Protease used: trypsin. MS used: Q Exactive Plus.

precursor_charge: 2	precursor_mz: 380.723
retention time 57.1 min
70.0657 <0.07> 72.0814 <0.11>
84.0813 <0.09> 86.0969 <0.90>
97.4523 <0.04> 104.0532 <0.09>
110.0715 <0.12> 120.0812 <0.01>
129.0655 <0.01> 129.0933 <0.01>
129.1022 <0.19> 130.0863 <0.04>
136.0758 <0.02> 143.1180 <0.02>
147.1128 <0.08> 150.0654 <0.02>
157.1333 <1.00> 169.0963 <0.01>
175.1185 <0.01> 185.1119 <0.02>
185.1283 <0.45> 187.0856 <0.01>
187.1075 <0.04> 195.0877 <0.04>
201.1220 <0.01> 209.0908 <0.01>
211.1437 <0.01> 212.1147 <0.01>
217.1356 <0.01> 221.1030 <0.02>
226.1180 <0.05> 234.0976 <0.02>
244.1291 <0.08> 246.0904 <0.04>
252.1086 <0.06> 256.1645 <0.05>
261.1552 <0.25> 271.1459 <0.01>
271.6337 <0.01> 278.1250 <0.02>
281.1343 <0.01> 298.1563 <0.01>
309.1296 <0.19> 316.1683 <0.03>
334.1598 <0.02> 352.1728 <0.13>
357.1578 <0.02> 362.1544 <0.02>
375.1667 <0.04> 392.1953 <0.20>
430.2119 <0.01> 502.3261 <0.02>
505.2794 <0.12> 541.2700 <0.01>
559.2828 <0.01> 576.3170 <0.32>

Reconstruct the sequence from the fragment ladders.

The neutral mass is 759.431 Da for the 2+ precursor at m/z 380.723.

Beginning at water plus a proton (19.018), read the y ions from the C-terminus:
y1 147.1128: +128.0950 = K
y2 261.1552: +114.0424 = N
y3 392.1953: +131.0401 = M
y4 505.2794: +113.0841 = L/I
y5 576.3170: +71.0376 = A
What remains between the final y ion and the whole peptide (MH+)? 184.12 = possibly A + L/I (order not shown)

b ions read from the N-terminal end; the starting point is a proton (1.007):
b2 185.1283: +184.1210 = possibly A + L/I (order not shown)
b3 256.1645: +71.0362 = A

Putting the steps together: [184.1210 Da]ALMNK. This is not a full sequence. L = Leu or Ile.

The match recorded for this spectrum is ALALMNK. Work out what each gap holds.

184.1210 = AL (calculated 184.121)
Its calculated mass is 759.431 Da, and the precursor gives 759.431.

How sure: 98%
Peak identities: 84.0813 -> imm K-17 | 86.0969 -> imm L/I | 104.0532 -> imm M | 129.1022 -> y1-18 | 130.0863 -> y1-17 | 147.1128 -> y1 | 157.1333 -> a2 | 185.1283 -> b2 | 244.1291 -> y2-17 | 246.0904 -> internal-MN | 256.1645 -> b3 | 261.1552 -> y2 | 316.1683 -> internal-ALM | 375.1667 -> y3-17 | 392.1953 -> y3 | 430.2119 -> internal-ALMN | 505.2794 -> y4 | 576.3170 -> y5